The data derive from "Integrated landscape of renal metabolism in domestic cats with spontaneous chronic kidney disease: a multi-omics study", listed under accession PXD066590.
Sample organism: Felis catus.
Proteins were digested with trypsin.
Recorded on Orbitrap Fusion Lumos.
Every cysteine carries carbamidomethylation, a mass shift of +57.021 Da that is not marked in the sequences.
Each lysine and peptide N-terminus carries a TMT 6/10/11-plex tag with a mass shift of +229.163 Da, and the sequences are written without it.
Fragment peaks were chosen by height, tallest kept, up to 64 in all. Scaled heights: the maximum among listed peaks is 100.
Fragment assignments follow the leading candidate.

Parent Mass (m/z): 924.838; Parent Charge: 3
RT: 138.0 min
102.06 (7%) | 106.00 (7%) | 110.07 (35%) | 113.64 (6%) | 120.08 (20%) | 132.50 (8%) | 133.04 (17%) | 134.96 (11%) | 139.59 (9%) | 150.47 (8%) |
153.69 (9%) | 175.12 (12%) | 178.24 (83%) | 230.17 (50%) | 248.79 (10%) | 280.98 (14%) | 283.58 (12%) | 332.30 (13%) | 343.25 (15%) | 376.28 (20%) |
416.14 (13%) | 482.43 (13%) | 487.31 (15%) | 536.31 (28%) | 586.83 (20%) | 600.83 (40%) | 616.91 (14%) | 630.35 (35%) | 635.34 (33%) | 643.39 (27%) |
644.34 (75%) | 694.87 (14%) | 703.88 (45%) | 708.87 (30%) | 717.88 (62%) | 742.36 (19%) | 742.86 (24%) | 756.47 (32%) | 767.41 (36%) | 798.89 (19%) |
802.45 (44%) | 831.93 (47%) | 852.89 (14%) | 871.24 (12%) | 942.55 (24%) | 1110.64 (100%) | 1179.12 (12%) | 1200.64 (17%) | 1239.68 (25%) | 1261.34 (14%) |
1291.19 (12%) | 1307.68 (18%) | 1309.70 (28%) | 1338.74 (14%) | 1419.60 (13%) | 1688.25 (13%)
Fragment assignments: y1+ +R at 175.12 | y5+ at 643.39 | y6+ +L at 756.47 | y9+ +PAW at 1110.64 | y10+ +E at 1239.68 | y11+ +V at 1338.74 | b4+ at 942.55 | b5++ +E at 536.31 | b6+ +E at 1200.64 | b6++ at 600.83 | b7++ +S at 644.34 | b8++ +F at 717.88 | b9++ +V at 767.41 | b10++ +E at 831.93 | b16++ at 1179.12 | b7-H2O++ at 635.34 | b8-H2O++ at 708.87 | b18-NH3++ at 1291.19 | immonium E at 102.06 | immonium F at 120.08 | cleaved tag at 230.17
Sequences that fit: {"EKPEEESFVEPAWLVQLQR": "99%"}
Theoretical neutral mass: 2771.4900 Da
Share of listed intensity explained: 52%
Protein match: Sec16 Sec23-binding domain-containing protein (SEC16A, A0ABI8A5B2)
Taxon: Felis catus